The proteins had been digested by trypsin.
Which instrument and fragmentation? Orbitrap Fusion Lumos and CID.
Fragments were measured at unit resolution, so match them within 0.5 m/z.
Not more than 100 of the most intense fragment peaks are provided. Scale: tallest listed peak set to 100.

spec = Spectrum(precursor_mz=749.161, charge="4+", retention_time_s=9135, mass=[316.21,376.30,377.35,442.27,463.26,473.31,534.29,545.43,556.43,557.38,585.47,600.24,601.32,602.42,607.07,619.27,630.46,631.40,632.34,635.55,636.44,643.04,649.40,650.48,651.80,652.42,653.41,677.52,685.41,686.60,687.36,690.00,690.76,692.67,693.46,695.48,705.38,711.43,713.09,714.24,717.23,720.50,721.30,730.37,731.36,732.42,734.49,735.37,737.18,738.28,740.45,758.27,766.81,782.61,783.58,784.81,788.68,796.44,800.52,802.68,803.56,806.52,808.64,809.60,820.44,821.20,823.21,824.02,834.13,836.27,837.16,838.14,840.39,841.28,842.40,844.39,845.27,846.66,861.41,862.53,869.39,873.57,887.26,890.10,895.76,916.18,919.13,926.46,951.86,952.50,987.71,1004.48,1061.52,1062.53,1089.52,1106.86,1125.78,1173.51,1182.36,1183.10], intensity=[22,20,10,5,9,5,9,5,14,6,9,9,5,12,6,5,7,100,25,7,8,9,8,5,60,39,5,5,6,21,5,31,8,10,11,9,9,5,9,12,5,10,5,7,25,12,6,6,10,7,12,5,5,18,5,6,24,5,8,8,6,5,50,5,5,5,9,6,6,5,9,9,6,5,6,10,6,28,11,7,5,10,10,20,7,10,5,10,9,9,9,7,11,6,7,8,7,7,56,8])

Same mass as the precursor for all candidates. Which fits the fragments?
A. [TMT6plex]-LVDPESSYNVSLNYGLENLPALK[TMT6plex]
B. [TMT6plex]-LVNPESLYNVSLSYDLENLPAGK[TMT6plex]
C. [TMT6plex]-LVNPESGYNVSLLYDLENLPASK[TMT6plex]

[TMT6plex]-LVNPESGYNVSLLYDLENLPASK[TMT6plex], candidate C. The b and y ions that match come to 6 for A, 9 for B and 18 for C.

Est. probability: 99%
Fragment assignments: 316.21: y4++; 376.30: y1+; 442.27: b2+; 463.26: y2+; 534.29: y3+; 556.43: b3+; 557.38: b3+ iso1; 631.40: y4+; 632.34: y4+ iso1; 636.44: b4-NH3+; 651.80: b10++; 686.60: b11-H2O++; 690.00: y10++; 695.48: b11++; 782.61: b5+; 783.58: b5+ iso1; 808.64: b13++; 846.66: y13++; 869.39: b6+; 890.10: b14++; 926.46: b7+; 987.71: y7+; 1089.52: b8+; 1106.86: y18++; 1182.36: b19++